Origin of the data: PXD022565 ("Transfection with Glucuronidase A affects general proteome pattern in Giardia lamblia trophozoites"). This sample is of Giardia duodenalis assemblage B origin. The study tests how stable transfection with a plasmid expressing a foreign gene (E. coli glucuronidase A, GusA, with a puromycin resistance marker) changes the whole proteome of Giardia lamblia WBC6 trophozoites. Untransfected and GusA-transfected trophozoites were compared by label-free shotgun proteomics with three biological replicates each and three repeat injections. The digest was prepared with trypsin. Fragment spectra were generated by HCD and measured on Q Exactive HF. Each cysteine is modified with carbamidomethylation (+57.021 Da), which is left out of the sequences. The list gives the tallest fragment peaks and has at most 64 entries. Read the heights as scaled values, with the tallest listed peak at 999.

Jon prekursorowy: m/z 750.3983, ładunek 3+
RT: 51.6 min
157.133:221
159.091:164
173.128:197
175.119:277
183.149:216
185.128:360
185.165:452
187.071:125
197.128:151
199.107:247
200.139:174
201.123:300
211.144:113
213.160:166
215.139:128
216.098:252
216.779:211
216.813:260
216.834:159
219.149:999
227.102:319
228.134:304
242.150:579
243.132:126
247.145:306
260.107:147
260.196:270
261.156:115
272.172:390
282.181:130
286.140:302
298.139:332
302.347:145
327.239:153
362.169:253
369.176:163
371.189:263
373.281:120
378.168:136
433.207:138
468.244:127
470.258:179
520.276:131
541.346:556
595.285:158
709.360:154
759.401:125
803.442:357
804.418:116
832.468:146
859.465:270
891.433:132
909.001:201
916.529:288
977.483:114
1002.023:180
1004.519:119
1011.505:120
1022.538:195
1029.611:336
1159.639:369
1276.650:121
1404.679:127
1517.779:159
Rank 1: FVDAVTVIQDETKTDVDILK (confidence 0.90)
Modified residues: none
Chemical formula: C100H165N23O35
Precursor mass error: -4.8 ppm
Bonds covered: 9 of 19
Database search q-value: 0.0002
Observed mass: 2248.173 Da
Residues the ladder does not order: F1-V2, T6-V7, I8-Q9, D10-K13, T14-D17, L19-K20
Fragment annotation: a2 (219.15) | b2 (247.15) | y2 (260.20) | VDA internal (286.14) | b3 (362.17) | y3 (373.28) | b4 (433.21) | y13++ (759.40) | y7 (803.44) | y15++ (859.47) | y16++ (909.00) | y18++ (1002.02) | y11 (1276.65) | y13 (1517.78)